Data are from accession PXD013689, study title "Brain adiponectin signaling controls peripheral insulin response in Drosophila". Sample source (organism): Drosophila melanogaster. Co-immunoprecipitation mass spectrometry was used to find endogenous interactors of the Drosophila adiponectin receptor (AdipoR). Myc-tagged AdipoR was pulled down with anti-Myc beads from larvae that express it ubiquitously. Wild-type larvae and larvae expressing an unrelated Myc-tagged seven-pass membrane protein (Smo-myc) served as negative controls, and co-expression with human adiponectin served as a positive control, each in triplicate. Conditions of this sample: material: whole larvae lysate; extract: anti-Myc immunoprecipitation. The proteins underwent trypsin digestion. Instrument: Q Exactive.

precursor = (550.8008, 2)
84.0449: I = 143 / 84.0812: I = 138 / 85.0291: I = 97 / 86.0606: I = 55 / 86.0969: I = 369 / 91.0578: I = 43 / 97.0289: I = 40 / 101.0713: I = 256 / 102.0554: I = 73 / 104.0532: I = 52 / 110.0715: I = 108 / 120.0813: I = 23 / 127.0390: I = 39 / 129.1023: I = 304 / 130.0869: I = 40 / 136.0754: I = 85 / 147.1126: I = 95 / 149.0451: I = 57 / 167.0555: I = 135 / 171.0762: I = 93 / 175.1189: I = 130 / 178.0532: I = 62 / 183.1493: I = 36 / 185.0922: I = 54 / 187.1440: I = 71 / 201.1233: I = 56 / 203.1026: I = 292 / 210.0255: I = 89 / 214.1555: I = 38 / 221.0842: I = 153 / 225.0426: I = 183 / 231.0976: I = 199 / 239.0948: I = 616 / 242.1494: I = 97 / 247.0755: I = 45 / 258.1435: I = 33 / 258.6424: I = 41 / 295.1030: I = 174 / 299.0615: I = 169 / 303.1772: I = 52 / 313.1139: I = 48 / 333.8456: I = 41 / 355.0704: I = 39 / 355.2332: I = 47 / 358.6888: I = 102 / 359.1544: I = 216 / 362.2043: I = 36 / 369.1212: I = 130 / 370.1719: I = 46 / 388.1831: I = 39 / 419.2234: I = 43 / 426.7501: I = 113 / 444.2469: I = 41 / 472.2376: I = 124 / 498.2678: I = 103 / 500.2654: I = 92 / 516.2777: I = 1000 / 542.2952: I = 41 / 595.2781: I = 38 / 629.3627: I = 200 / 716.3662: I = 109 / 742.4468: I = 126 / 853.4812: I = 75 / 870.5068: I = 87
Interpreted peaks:
- 147.1126: y1
- 362.2043: y3
- 419.2234: y4
- 516.2777: y5
- 258.6424: y5(2+)
- 629.3627: y6
- 742.4468: y7
- 870.5068: y8
- 231.0976: b2
- 359.1544: b3
- 472.2376: b4
- 129.1023: y1-H2O
- 130.0869: y1-NH3
- 258.1435: y2-NH3
- 498.2678: y5-H2O
- 853.4812: y8-NH3
- 426.7501: y8-H2O(2+)
- 203.1026: a2
- 444.2469: a4
- 214.1555: int. QL-CO
- 242.1494: int. QL
- 355.2332: int. QLI
- 370.1719: int. PGSQ
- 84.0449: E-H2O immonium
- 84.0812: K-NH3 immonium
- 86.0969: L/I immonium
- 101.0713: Q immonium
- 102.0554: E immonium
Putative IDs:
- TEQLIPGSQK | confident
Chemical formula: C47H81N13O17
Monoisotopic mass: 1099.5873 Da
Explained intensity: 56%
Backbone bonds with an ion: 7 of 9
Observed mass: 1099.587 Da